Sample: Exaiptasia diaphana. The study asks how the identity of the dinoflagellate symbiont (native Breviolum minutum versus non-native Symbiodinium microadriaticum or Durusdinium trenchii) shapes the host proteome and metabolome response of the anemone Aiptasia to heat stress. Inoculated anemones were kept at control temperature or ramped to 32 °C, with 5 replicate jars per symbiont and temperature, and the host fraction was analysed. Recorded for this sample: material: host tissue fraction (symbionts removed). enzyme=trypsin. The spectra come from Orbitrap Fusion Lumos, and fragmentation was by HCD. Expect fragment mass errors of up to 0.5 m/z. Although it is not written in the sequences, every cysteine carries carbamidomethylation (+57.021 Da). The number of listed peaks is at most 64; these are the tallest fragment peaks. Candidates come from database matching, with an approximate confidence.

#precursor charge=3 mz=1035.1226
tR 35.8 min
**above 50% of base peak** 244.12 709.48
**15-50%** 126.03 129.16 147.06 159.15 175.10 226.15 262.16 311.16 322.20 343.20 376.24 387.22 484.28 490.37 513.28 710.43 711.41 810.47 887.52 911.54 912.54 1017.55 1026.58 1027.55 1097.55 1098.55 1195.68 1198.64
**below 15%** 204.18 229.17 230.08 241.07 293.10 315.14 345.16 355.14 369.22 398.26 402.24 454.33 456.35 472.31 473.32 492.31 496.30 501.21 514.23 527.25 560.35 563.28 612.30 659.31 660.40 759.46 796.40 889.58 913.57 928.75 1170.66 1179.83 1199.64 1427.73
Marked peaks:
y1-H2O 129.16
y1 or a2 147.06
b2 175.10
b3-H2O 244.12
b3 262.16
b4-H2O 343.20
y8^2 456.35
b5-H2O 472.31
y4 484.28
b5 490.37
y5 612.30
y6 709.48
y6 13C 710.43
y7 810.47
y8 911.54
y8 13C 912.54
y9 1026.58
y9 13C 1027.55
y10 1097.55
y10 13C 1098.55
y11 1198.64
y11 13C 1199.64
y13 1427.73
Best candidate: SSSVEEQGTQDVQTAENDTADTTPQHEAK - 99%
PTMs: none; Mass error: -1.2 ppm; Explained intensity: 51%; Backbone bonds with an ion: 12 of 28; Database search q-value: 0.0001; From protein: Endonuclease/exonuclease/phosphatase family domain-containing protein 1 (A0A913XVN5); Residues: 5-33; Organism: Exaiptasia diaphana